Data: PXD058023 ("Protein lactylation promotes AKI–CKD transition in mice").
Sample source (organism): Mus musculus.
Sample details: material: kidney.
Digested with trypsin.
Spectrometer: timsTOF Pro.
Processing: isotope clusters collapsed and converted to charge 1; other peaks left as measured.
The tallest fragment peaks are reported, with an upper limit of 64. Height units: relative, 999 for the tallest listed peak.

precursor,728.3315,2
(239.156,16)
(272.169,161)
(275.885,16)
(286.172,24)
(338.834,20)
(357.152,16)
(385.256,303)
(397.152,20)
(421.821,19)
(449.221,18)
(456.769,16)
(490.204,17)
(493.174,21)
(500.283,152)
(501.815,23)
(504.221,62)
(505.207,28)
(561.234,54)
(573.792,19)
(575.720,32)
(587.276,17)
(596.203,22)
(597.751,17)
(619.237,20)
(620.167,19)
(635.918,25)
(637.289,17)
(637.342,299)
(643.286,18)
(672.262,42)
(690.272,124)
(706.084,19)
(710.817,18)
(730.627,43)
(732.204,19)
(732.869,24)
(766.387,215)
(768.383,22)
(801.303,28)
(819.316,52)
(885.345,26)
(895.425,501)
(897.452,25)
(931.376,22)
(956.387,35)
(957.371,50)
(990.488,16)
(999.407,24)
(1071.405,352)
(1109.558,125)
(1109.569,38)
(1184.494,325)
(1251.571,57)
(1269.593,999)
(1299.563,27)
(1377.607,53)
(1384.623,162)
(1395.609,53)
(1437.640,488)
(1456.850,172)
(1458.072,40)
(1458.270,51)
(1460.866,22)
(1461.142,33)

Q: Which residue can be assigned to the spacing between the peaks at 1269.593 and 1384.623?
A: The interval measures 115.030 and matches aspartate (D), residue mass 115.027.

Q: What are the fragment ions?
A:
| m/z | ion |
|---|---|
| 1269.593 | y9 |
| 895.425 | y7 |
| 1071.405 | b8 |
| 1184.494 | b9 |
| 385.256 | y3 |
| 637.342 | y5 |
| 766.387 | y6 |
| 1384.623 | y10 |
| 272.169 | y2 |
| 500.283 | y4 |
| 1109.558 | y8 |
| 690.272 | b5 |
| 1251.571 | y9-H2O |
| 561.234 | b4 |
| 819.316 | b6 |
| 672.262 | b5-H2O |
| 956.387 | b7 |
| 801.303 | b6-H2O |
| 619.237 | int DC[+57.0215]K[+86.0368]E |

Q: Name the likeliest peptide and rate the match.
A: ADC[+57.0215]K[+86.0368]EEHDIPR
Confidence in the match: 90%
Alternatives: nothing close

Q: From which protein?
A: Inorganic pyrophosphatase 2, mitochondrial (Ppa2, Q91VM9), residues 65 to 75.

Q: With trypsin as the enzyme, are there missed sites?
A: None.

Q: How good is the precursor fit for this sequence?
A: The expected m/z is 728.3303, making the error +1.7 ppm.

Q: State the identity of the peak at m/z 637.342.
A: m/z 637.342 is identified as y5, representing the last 5 residues (HDIPR), charge 1+.